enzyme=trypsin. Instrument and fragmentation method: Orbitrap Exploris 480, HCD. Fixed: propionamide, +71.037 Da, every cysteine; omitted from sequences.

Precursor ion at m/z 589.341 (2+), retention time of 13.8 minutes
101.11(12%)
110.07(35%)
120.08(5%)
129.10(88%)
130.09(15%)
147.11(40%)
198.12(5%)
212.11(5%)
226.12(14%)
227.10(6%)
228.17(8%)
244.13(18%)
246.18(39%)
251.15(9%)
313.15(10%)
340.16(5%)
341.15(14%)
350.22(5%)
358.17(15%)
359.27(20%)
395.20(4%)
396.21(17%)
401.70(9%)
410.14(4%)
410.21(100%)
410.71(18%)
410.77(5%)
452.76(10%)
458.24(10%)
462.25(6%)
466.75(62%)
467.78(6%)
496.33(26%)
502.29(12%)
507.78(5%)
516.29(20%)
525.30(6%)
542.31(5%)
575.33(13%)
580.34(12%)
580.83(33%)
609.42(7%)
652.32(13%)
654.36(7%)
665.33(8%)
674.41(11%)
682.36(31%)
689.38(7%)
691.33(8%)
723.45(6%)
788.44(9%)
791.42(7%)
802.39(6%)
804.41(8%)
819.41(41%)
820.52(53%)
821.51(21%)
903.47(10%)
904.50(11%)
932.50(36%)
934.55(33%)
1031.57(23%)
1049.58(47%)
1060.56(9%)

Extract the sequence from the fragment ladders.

The precursor ion at m/z 589.341 carries charge 2+, so its neutral mass is 1176.667 Da.

The y series is read from the C-terminus and starts from water plus a proton (19.018):
y1 147.11: +128.09 = K
y2 246.18: +99.07 = V
y3 359.27: +113.09 = L/I
y4 496.33: +137.06 = H
y5 609.42: +113.09 = L/I
y6 723.45: +114.03 = N
y8 934.55: +211.10 = a mass that would fit N + P
y9 1049.58: +115.03 = D
From the end of the y ladder to the whole peptide (MH+): 128.09 = K

b ions, from the N-terminus, starting at a proton (1.007):
b2 244.13: +243.12 = a mass that would fit D + K, or R + S
b3 358.17: +114.04 = N
b(n) 682.36: +324.19 = an unread stretch
b(n) 819.41: +137.05 = H
b(n) 932.50: +113.09 = L/I
b(n) 1031.57: +99.07 = V
From the final b ion to the whole peptide (MH+ minus water): 128.09 = K

Across the two ladders, b 358.17 to the complement of y 723.45: 97.06 = P

Result: KDNPNIHLVK, 1176.662 Da (calculated). The mass differences alone cannot distinguish L from I.

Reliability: confident, 99%
Annotation: a1 at 101.11, immonium H at 110.07, y1-H2O at 129.10, y1-NH3 at 130.09, y1 at 147.11, internal-NP at 212.11, b2-H2O at 226.12, b2-NH3 at 227.10, y2-H2O at 228.17, b2 at 244.13, y2 at 246.18, internal-IH at 251.15, b3-H2O at 340.16, b3-NH3 at 341.15, internal-HLV at 350.22, b3 at 358.17, y3 at 359.27, b7-NH3 2+ at 401.70, b7 2+ at 410.21, b8-NH3 2+ at 458.24, internal-PNIH at 462.25, b8 2+ at 466.75, y8 2+ at 467.78, y4 at 496.33, b9-NH3 2+ at 507.78, b9 2+ at 516.29, y9 2+ at 525.30, internal-PNIHL at 575.33, precursor-H2O 2+ at 580.34, precursor-NH3 2+ at 580.83, y5 at 609.42, a6 at 654.36, b6-NH3 at 665.33, b6 at 682.36, y6 at 723.45, a7 at 791.42, b7-NH3 at 802.39, b7 at 819.41, b8 at 932.50, y8 at 934.55, b9 at 1031.57, y9 at 1049.58